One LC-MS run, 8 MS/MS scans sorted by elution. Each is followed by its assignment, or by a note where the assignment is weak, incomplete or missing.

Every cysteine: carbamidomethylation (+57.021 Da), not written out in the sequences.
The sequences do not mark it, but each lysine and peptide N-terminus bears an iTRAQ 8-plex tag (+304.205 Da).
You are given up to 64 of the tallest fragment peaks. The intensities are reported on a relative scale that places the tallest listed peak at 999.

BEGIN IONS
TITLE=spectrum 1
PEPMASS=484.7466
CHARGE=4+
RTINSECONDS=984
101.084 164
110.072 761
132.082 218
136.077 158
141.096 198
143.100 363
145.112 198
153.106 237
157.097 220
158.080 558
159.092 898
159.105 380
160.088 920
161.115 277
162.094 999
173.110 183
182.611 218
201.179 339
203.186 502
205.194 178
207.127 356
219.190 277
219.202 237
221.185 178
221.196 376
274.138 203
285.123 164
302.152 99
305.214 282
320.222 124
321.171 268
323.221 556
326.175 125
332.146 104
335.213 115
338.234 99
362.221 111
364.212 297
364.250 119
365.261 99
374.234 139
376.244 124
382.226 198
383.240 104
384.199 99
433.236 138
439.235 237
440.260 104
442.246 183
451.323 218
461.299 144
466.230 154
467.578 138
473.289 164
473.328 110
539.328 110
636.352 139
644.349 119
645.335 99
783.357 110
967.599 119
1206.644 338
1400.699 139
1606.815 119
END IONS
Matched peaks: none
Putative peptide: unknown

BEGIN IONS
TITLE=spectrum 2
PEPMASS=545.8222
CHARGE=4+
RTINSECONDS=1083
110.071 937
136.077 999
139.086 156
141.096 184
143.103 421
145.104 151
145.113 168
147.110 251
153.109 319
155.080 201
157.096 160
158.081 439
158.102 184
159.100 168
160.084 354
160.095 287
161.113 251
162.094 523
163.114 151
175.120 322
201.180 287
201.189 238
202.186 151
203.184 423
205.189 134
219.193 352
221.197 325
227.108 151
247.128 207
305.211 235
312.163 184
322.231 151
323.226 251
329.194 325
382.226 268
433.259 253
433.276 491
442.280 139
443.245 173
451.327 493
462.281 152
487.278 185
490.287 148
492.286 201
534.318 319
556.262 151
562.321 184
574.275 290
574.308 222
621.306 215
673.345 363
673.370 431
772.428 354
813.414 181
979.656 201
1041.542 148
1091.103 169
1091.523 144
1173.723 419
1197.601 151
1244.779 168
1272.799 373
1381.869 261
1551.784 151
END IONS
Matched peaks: none
Putative peptide: unassigned

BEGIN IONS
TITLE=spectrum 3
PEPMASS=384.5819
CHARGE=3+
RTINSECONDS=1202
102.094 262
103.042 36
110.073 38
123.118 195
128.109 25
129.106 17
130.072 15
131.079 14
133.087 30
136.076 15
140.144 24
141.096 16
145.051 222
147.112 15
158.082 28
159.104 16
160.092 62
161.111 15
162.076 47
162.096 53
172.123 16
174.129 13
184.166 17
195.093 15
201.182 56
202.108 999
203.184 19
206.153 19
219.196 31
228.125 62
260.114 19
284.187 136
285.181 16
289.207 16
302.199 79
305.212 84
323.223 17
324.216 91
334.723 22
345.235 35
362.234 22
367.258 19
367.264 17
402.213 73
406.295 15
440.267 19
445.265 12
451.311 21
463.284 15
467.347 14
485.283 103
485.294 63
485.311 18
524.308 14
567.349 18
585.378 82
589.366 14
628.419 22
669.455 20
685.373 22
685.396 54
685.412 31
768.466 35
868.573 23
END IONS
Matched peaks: none
Putative peptide: unknown

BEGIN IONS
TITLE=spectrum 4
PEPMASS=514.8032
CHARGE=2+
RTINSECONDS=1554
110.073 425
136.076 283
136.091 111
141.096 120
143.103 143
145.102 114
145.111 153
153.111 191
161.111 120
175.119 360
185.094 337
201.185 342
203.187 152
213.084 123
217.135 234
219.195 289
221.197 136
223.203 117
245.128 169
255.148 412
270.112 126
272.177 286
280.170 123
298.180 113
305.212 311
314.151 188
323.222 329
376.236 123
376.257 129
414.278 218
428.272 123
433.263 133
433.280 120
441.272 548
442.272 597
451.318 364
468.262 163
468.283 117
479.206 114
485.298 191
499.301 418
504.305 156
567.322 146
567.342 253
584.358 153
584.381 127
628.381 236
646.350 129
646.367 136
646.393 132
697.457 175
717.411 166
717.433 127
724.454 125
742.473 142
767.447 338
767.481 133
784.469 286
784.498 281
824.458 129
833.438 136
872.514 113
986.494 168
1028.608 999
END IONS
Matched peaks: none
Putative peptide: unknown

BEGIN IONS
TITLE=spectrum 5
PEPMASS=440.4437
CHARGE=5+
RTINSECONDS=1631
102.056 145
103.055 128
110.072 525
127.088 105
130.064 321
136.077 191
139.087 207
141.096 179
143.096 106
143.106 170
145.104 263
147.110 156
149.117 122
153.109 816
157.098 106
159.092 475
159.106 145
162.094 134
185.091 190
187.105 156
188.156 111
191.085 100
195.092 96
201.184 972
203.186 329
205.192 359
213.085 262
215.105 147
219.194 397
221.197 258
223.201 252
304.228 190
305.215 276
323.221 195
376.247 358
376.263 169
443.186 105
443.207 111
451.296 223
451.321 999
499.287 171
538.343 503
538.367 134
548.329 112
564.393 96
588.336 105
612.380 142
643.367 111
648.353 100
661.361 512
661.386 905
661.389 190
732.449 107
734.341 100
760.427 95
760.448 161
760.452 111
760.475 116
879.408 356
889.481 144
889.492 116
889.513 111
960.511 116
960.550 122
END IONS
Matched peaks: none
Putative peptide: not identified

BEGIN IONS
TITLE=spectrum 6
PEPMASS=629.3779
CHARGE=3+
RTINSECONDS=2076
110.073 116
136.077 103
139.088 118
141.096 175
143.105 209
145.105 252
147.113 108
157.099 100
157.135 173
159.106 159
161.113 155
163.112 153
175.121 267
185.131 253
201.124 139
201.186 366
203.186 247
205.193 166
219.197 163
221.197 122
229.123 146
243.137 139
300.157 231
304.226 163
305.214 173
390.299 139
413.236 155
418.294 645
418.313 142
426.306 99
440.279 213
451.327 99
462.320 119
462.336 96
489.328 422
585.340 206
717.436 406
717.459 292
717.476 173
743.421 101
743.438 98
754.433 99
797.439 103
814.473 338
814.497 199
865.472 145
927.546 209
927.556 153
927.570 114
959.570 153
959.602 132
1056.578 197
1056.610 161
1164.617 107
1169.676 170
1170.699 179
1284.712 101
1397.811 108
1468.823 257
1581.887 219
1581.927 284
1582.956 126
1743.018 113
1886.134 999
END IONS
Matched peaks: none
Putative peptide: not identified

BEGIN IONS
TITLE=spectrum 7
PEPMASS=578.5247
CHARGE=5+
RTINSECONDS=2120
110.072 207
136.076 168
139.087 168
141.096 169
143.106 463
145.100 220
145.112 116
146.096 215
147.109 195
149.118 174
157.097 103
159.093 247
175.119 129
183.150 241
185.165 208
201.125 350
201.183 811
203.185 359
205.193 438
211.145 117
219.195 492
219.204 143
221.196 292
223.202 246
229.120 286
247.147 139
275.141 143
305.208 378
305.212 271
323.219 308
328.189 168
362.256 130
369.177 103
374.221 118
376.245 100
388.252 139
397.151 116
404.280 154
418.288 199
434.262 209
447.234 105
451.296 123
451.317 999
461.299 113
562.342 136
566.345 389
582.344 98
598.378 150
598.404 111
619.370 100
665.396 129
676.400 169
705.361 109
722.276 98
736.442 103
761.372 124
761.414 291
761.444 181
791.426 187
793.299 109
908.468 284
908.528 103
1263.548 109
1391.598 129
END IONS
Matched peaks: none
Putative peptide: unidentified

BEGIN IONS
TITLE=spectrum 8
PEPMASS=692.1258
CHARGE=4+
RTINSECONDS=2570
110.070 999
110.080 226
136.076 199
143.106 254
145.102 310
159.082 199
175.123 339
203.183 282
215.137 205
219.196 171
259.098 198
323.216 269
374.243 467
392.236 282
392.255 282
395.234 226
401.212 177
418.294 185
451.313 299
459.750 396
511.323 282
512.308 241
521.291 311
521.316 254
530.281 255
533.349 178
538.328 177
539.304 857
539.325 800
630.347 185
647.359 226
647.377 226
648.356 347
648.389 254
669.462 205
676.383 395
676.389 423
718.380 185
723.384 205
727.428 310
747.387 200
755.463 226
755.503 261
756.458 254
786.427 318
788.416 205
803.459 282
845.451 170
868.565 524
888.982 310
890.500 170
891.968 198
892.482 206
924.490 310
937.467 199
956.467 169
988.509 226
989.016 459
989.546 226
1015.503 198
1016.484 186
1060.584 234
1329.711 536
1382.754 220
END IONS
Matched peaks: none
Putative peptide: no confident match

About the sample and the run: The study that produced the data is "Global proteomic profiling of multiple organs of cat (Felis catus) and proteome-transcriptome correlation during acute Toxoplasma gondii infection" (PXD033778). The origin of the sample is Felis catus. Recorded for this sample: time: 7 days post-infection. The proteins underwent trypsin digestion. Instrument: TripleTOF 5600.